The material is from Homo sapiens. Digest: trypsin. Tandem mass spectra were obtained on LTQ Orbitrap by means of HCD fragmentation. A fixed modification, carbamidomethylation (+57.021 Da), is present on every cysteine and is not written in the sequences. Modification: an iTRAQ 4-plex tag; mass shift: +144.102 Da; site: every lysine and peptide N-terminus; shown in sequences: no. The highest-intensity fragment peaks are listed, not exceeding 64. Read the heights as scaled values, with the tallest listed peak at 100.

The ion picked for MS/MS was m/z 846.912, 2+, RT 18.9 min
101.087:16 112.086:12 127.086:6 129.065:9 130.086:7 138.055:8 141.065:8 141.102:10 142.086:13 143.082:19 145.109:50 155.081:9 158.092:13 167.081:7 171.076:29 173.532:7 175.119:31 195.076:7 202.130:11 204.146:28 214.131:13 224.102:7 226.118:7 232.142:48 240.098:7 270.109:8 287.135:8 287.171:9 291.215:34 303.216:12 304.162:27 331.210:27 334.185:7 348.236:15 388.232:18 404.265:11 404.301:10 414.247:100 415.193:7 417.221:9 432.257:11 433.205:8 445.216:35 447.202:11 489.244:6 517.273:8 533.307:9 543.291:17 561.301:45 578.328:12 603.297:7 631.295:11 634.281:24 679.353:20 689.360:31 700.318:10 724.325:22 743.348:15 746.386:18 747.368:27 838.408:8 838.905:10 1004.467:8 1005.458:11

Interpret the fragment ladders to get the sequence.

The precursor is at m/z 846.912, its charge is 2+, and its neutral mass is 1691.809 Da.

The y series goes from the C-terminus, and its starting value is water plus a proton (19.018):
y1 175.119: +156.101 = R
y2 304.162: +129.043 = E
y3 433.205: +129.043 = E
y5 634.281: +201.076 = a gap that fits N + S (order open)
y6 747.368: +113.087 = L/I
y? 1004.467: +257.099 = a gap that fits A + W, or C(+57.02) + P, or E + Q (order open)
Subtract the last y ion from the whole peptide (MH+): 688.35 = a gap of unknown composition

The b ladder begins at 1.007 (a proton) and is read from the N-terminus:
b1 232.142: +231.135 = S with the terminal +144.10
b2 331.210: +99.068 = V
b3 432.257: +101.047 = T
b4 561.301: +129.044 = E
b5 689.360: +128.059 = Q
b6 746.386: +57.026 = G

From b 746.386, y 747.368 and the neutral mass: 200.07 = a gap that fits A + E (order open)

That gives SVTEQG[200.07]L[201.076]EER; these steps do not settle the rest. Each L may be isoleucine.

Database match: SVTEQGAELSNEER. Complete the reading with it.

- AE: calculated 200.080, observed 200.07
- SN: calculated 201.075, observed 201.076
Peptide mass: 1691.808 Da (calculated).

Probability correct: 99%
Assignments: 112.086 = immonium R-NH3; 129.065 = internal GA; 145.109 = intact tag; 158.092 = y_1-NH3; 175.119 = y_1; 204.146 = a_1; 232.142 = b_1; 287.135 = y_2-NH3; 303.216 = a_2; 304.162 = y_2; 331.210 = b_2; 404.265 = a_3; 414.247 = b_3-H2O; 415.193 = y_3-H2O; 432.257 = b_3; 433.205 = y_3; 533.307 = a_4; 543.291 = b_4-H2O; 561.301 = b_4; 634.281 = y_5; 689.360 = b_5; 746.386 = b_6; 747.368 = y_6; 1004.467 = y_9